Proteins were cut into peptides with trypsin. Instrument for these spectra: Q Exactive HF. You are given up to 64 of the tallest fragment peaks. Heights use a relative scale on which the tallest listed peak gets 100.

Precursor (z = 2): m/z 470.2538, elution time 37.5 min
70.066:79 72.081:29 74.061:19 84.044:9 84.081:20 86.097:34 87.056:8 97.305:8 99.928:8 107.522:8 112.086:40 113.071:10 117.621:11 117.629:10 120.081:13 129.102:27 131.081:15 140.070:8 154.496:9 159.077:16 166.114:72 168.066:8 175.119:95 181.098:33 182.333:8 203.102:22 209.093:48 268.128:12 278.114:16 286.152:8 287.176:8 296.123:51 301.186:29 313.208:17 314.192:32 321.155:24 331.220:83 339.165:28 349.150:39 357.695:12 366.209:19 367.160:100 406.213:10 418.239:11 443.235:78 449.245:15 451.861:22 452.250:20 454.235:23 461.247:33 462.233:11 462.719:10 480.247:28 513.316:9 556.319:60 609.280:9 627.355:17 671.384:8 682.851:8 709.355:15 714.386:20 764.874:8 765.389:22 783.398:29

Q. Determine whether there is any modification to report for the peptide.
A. Yes, specifically cyclisation to pyroglutamate on the N-terminus.

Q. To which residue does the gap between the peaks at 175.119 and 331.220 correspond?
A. Taking the difference yields 156.101, in agreement with arginine (R), residue mass 156.101.

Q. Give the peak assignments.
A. {"175.12": "y1", "331.22": "y2", "287.18": "y4²⁺", "366.21": "y6²⁺", "209.09": "b2", "296.12": "b3", "367.16": "b4", "480.25": "b5", "609.28": "b6", "765.39": "b7", "313.21": "y2-H2O", "314.19": "y2-NH3", "443.24": "y3-NH3", "556.32": "y4-NH3", "627.36": "y5-NH3", "714.39": "y6-NH3", "357.70": "y6-NH3²⁺", "278.11": "b3-H2O", "349.15": "b4-H2O", "462.23": "b5-H2O", "84.04": "a1", "181.10": "a2", "268.13": "a3", "339.17": "a4", "452.25": "a5", "461.25": "prec-H2O²⁺", "131.08": "internal SA-CO", "159.08": "internal SA", "286.15": "internal ER", "70.07": "imm. P", "86.10": "imm. L/I", "112.09": "imm. R-NH3"}

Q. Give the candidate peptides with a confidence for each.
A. {"(-17.03)-QPSALERR": "almost certain"}

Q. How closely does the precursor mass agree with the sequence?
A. -0.4 ppm, based on a calculated m/z of 470.2540.

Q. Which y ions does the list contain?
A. y1, y2, y4 and y6.

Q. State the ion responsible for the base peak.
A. The ion b4 accounts for m/z 367.160: the first 4 residues (QPSA), charge 1+.

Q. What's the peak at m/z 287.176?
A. The peak at m/z 287.176 is the ion y4²⁺, which here means the last 4 residues (LERR), charge 2+.